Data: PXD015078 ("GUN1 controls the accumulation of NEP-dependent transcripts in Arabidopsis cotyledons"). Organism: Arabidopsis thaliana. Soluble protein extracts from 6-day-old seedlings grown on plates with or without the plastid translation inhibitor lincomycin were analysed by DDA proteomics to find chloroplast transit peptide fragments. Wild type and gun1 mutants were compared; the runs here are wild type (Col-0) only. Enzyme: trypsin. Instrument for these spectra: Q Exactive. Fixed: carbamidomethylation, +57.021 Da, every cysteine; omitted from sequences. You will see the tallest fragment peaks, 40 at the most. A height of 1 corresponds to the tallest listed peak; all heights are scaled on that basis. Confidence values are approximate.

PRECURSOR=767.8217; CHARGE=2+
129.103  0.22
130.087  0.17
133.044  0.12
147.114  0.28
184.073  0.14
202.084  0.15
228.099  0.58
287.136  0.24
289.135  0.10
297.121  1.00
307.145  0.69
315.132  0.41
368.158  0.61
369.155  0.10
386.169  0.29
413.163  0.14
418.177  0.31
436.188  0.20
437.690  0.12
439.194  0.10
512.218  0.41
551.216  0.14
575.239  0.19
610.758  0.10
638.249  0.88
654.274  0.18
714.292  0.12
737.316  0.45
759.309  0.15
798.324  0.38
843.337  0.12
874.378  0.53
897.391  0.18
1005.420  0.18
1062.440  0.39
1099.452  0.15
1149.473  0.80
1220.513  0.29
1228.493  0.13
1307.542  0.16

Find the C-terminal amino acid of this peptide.
Lysine (K)

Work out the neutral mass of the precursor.
By the relation M = (m/z − 1.00728) × 2, M is 1533.629 Da.

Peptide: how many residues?
Length: 14 residues.

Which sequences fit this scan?
[+42.0106]-ANSASGMHVSDECK, probability 0.99

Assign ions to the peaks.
{"147.114": "y1", "307.145": "y2", "436.188": "y3", "551.216": "y4", "638.249": "y5", "737.316": "y6", "874.378": "y7", "437.690": "y7++", "1005.420": "y8", "1062.440": "y9", "1149.473": "y10", "575.239": "y10++", "1220.513": "y11", "610.758": "y11++", "1307.542": "y12", "654.274": "y12++", "228.099": "b2", "315.132": "b3", "386.169": "b4", "798.324": "b8", "897.391": "b9", "1099.452": "b11", "1228.493": "b12", "129.103": "y1-H2O", "130.087": "y1-NH3", "289.135": "y2-H2O", "418.177": "y3-H2O", "297.121": "b3-H2O", "368.158": "b4-H2O", "512.218": "b6-H2O", "287.136": "a3", "759.309": "parent-NH3++", "184.073": "internal NS-H2O", "202.084": "internal NS", "413.163": "internal SGMH", "439.194": "internal HVSD", "133.044": "imm(C(cam))"}

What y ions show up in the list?
y1, y2, y3, y4, y5, y6, y7, y8, y9, y10, y11 and y12.

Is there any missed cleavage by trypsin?
Missed cleavages: none.

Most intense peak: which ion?
You are looking at b3-H2O at m/z 297.121, which corresponds to the first 3 residues (ANS), charge 1+ after loss of water.

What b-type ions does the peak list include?
b2, b3, b4, b8, b9, b11 and b12.